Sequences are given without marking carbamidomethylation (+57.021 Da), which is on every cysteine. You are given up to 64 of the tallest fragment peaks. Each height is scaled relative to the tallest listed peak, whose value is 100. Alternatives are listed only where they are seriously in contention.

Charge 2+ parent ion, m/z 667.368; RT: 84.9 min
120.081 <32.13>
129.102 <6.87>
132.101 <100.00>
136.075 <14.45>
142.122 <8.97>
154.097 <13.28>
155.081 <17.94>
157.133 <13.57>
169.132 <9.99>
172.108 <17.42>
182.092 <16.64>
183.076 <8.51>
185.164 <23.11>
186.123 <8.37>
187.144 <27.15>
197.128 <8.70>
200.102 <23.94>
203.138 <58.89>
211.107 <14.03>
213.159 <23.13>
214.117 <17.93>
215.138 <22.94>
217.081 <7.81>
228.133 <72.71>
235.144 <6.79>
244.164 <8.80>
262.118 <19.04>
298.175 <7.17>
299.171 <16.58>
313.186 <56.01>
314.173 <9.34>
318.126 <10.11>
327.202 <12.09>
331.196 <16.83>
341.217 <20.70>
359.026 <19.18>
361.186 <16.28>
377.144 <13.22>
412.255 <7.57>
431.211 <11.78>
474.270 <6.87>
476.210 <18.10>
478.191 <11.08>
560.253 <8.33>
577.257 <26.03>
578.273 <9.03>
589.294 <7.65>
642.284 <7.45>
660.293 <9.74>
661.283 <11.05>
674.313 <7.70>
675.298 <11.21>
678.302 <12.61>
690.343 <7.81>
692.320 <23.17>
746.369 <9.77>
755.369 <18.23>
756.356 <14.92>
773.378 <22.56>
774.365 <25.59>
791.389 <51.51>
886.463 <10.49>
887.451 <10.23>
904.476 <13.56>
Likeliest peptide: LTTDFNVIVQAL
How sure: secure, 99%
Chemical formula: C61H100N14O19; Calculated monoisotopic mass: 1332.7289 Da; Share of listed intensity explained: 74%; Cleavages seen: 8 of 11; From protein: Lupus La protein homolog (Ssb, P32067); Residues: 61-72; Taxon: Mus musculus; Neutral mass: 1332.721 Da; Specificity: one end was not made by the enzyme; Order not fixed by the main ion series: L1-T2, T3-D4, F5-N6
Ion assignments: imm. F = 120.081; y1 = 132.101; internal QA-CO = 172.108; internal VI-CO = 185.164; internal NV-CO = 186.123; a2 = 187.144; b2-H2O = 197.128; internal QA = 200.102; y2 = 203.138; internal VI = 213.159; internal NV = 214.117; b2 = 215.138; internal TD = 217.081; internal VQ = 228.133; internal FN = 262.118; b3-H2O = 298.175; internal VQA = 299.171; y3-H2O = 313.186; y3-NH3 = 314.173; internal TTD = 318.126; internal NVI = 327.202; y3 = 331.196; internal IVQ = 341.217; internal FNV = 361.186; internal DFN = 377.144; y4-H2O = 412.255; b4 = 431.211; internal FNVI = 474.270; internal DFNV = 476.210; internal TDFN = 478.191; b6-H2O = 674.313; b6-NH3 = 675.298; b6 = 692.320; b7-H2O = 773.378; b7-NH3 = 774.365; b7 = 791.389; b8-H2O = 886.463; b8-NH3 = 887.451; b8 = 904.476

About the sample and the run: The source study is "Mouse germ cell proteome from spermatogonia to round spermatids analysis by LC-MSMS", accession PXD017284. Sample organism: Mus musculus. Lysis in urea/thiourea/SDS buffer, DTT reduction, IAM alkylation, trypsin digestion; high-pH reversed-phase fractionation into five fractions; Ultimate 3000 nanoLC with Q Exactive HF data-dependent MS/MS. The protease used was trypsin. Mass spectrometer Q Exactive HF, fragmentation HCD.